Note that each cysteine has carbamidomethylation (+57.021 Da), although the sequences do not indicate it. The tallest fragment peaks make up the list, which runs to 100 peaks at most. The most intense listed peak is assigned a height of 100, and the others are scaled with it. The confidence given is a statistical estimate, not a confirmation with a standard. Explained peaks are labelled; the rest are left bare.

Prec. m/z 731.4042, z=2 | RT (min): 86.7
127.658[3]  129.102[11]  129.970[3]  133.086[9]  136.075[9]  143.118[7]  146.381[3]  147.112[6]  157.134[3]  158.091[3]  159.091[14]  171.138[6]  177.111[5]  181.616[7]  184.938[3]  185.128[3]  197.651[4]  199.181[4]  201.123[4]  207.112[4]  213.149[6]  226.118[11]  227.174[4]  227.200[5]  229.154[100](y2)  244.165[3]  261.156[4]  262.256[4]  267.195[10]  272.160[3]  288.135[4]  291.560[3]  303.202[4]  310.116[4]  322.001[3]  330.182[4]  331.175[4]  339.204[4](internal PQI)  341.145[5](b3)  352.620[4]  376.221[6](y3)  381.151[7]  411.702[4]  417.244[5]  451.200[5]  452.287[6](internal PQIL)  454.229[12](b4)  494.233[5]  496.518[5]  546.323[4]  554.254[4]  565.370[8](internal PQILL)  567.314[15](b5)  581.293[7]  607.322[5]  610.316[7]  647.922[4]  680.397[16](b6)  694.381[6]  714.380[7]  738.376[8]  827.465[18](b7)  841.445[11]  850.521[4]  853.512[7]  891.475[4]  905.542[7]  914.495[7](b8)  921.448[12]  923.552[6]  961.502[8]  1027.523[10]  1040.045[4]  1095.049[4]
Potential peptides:
1. DPQILLFSATFPL	secure
Mods: none
Calculated monoisotopic mass: 1460.7915 Da
Error: +1.6 ppm
Explained intensity: 36%
Backbone bonds with an ion: 8 of 12
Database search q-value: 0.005
Protein match: ATP-dependent RNA helicase me31b (me31B, P23128)
Location: 231-243
Protein's organism: Drosophila melanogaster
Stretches of unproven order: D1-Q3, A9-T10, P12-L13

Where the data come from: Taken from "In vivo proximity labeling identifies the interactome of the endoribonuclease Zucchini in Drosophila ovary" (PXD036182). Sample source (organism): Drosophila melanogaster. Digestion protease: trypsin. Instrument = Orbitrap Eclipse; fragmentation = HCD.